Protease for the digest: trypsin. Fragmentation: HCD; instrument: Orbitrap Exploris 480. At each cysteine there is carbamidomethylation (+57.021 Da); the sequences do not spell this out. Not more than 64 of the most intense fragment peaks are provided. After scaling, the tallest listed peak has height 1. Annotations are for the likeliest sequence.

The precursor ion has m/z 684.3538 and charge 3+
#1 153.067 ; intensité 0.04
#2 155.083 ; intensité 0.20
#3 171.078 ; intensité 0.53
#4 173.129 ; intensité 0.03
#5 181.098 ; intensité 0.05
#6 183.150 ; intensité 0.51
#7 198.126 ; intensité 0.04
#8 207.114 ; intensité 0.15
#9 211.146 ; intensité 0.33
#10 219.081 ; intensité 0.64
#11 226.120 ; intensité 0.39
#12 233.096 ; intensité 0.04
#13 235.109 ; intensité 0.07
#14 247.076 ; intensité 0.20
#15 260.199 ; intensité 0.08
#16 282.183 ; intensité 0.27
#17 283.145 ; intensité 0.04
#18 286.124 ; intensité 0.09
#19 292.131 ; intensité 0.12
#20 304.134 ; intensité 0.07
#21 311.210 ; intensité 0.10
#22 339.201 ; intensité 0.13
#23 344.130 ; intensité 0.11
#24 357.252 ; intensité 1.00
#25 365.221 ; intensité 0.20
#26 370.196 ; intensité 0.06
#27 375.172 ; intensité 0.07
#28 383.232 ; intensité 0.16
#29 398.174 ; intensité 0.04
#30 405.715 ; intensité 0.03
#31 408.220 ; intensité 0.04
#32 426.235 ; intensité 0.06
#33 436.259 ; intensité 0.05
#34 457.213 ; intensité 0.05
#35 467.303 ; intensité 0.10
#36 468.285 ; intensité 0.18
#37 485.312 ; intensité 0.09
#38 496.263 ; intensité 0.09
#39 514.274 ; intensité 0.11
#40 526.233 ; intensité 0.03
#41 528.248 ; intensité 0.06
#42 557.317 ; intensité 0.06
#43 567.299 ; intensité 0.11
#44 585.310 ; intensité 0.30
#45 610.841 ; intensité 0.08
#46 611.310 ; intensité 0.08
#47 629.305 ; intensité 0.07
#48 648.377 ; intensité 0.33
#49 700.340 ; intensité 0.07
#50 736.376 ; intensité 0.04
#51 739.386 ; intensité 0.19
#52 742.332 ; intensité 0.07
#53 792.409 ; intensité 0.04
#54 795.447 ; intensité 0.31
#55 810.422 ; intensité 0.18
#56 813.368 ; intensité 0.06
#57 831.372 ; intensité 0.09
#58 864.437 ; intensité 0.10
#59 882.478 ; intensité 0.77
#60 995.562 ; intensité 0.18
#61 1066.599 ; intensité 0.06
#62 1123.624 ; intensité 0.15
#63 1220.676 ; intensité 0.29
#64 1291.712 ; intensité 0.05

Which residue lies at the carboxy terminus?
Residue: lysine (K).

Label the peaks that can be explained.
260.20 = y2+, 357.25 = y3+, 485.31 = y4+, 648.38 = y5+, 795.45 = y6+, 882.48 = y7+, 995.56 = y8+, 1066.60 = y9+, 1123.62 = y10+, 1220.68 = y11+, 610.84 = y11++, 1291.71 = y12+, 247.08 = b2+, 344.13 = b3+, 457.21 = b4+, 528.25 = b5+, 629.31 = b6+, 831.37 = b8+, 467.30 = y4-H2O+, 468.29 = y4-NH3+, 742.33 = b7-H2O+, 813.37 = b8-H2O+, 219.08 = a2+, 155.08 = int. PG, 183.15 = int. PI-CO, 198.13 = int. QP-CO, 207.11 = int. SF-CO, 211.15 = int. PI, 226.12 = int. QP, 233.10 = int. TM, 235.11 = int. SF, 282.18 = int. PIA, 286.12 = int. ATM-H2O, 292.13 = int. YQ, 304.13 = int. ATM, 375.17 = int. ATMA, 383.23 = int. PIAT, 398.17 = int. SFY, 426.24 = int. PGALS, 514.27 = int. PIATM, 526.23 = int. SFYQ, 585.31 = int. PIATMA

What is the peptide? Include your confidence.
DMPIATMAPGALSFYQPLK - very high, 99%

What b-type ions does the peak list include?
b2, b3, b4, b5, b6 and b8.

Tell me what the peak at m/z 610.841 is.
m/z 610.841 is identified as y11++, representing the last 11 residues (PGALSFYQPLK), charge 2+.